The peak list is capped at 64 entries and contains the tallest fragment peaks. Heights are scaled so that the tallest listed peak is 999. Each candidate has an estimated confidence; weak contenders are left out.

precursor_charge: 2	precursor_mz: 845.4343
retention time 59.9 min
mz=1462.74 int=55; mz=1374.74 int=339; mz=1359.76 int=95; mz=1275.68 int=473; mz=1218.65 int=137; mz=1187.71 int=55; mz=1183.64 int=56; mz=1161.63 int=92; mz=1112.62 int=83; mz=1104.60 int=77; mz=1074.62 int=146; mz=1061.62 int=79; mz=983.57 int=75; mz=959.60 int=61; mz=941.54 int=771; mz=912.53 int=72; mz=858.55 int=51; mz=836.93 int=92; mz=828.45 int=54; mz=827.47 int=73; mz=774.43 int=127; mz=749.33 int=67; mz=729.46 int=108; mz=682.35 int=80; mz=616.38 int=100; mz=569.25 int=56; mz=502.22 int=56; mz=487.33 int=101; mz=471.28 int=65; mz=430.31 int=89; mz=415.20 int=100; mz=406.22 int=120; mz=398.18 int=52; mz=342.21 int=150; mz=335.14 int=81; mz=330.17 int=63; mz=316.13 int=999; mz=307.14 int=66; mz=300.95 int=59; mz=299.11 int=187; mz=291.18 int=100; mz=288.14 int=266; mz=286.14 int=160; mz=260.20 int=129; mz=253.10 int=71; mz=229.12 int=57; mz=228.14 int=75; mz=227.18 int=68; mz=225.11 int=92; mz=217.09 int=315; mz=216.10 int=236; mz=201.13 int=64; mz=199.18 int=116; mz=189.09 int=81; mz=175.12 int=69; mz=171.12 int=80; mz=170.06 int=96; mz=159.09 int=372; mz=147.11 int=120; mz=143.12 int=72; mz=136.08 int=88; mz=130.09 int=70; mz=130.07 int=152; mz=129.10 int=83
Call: WEVGGGYPDIENLIK
P(correct): 90%
Chemical formula: C78H116N18O24
Theoretical neutral mass: 1688.8410 Da
Precursor error: +7.7 ppm
Intensity explained: 62%
Backbone bonds with an ion: 11 of 14
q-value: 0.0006
Source protein: Putative HTH-type transcriptional regulator (BTBSAS_60082, A0A1D2KEV7)
Protein's organism: Brochothrix thermosphacta
Order not shown by the fragments: W1-E2, P8-D9, N12-L13
Marked peaks:
129.10: y1-H2O+
130.09: y1-NH3+
136.08: imm Y
147.11: y1+
159.09: imm W
199.18: int. LI-CO
201.13: int. EV-CO
227.18: int. LI
228.14: int. NL
229.12: int. EV
260.20: y2+
286.14: int. EVG
288.14: a2+
316.13: b2+
335.14: int. GGGY
415.20: b3+
471.28: y8++
487.33: y4+
616.38: y5+
682.35: int. PDIENL
729.46: y6+
749.33: b7+
827.47: y7-NH3+
836.93: prec-NH3++
941.54: y8+
1104.60: y9+
1161.63: y10+
1218.65: y11+
1275.68: y12+
1374.74: y13+

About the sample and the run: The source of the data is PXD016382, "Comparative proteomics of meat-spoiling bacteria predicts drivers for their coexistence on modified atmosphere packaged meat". Sample details: material: bacterial cells; medium: meat simulation medium; time: exponential growth phase. Proteins were subjected to digestion with trypsin. The measurements used Q Exactive HF-X as the mass spectrometer and HCD for fragmentation.